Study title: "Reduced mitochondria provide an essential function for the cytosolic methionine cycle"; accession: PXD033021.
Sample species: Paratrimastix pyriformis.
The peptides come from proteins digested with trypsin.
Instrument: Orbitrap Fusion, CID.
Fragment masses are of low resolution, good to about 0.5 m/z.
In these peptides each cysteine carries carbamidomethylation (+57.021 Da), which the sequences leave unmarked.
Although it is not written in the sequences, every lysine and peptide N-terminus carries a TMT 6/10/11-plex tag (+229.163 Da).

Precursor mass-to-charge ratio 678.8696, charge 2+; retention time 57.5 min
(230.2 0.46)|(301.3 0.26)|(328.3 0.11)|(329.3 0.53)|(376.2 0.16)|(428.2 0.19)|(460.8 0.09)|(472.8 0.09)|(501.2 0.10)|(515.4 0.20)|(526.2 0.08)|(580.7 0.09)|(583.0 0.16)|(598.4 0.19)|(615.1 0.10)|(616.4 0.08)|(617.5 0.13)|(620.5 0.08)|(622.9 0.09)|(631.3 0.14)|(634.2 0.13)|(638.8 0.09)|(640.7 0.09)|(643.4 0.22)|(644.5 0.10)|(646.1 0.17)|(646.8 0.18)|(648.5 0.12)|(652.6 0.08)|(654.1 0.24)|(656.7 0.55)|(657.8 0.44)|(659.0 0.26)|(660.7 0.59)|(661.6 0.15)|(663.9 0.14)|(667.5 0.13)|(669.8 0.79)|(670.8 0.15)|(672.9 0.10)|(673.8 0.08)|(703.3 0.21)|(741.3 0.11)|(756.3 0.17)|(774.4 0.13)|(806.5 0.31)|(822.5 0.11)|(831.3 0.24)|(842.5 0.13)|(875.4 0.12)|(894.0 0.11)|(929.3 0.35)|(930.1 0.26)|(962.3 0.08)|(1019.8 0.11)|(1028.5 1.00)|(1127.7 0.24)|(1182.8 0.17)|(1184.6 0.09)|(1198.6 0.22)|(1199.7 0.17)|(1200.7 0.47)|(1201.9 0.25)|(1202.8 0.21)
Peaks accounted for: y7 (741.3), y8 +T (842.5), y9 +S (929.3), y10 +V (1028.5), b1 +V (329.3), b2 +V (428.2), b3 +S (515.4), b4 +T (616.4), b5 +S (703.3), b6 +A (774.4), b7 +T (875.4), b8 +S (962.3), b4-H2O (598.4), b6-H2O (756.3), precursor-H2O^2+ (669.8)
Sequence: VVSTSATSGYR, probability 99%
Formula: C55[13C]4H98N15[15N]O20
Monoisotopic mass: 1355.7248 Da
Error: -0.1 ppm
Cleavages seen: 8 of 10
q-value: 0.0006
Observed mass: 1355.725 Da
Order taken from the database: G9-R11